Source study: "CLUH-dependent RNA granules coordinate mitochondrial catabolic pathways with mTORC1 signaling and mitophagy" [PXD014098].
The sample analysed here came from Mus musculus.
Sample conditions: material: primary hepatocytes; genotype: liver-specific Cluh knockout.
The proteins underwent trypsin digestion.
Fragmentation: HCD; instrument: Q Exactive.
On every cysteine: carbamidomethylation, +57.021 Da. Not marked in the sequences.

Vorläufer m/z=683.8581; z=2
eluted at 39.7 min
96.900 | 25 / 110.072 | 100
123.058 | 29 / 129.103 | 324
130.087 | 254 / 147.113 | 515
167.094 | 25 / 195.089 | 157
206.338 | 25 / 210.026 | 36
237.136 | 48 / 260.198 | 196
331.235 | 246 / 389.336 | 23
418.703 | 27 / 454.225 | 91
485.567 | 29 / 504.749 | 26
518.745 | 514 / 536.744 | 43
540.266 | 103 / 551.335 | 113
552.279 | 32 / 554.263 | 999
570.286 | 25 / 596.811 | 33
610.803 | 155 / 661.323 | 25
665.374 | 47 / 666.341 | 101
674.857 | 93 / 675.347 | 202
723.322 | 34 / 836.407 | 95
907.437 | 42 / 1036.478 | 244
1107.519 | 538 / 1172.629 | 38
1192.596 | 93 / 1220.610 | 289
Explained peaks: y1 147.113; y2 260.198; y3 331.235; y10 1172.629; b2 195.089; b6 723.322; b7 836.407; b7++ 418.703; b8 907.437; b8++ 454.225; b9 1036.478; b9++ 518.745; b10 1107.519; b10++ 554.263; b11 1220.610; b11++ 610.803; y1-H2O 129.103; y1-NH3 130.087; a2 167.094; p-H2O++ 674.857; p-NH3++ 675.347; H immonium 110.072
Top candidate: GHNEREIAEAIK
Reliability: very high, 98%
Modified residues: none; Formula: C57H95N19O20; Share of listed intensity explained: 86%; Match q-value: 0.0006; Stretches of unproven order: G1-H2, N3-E6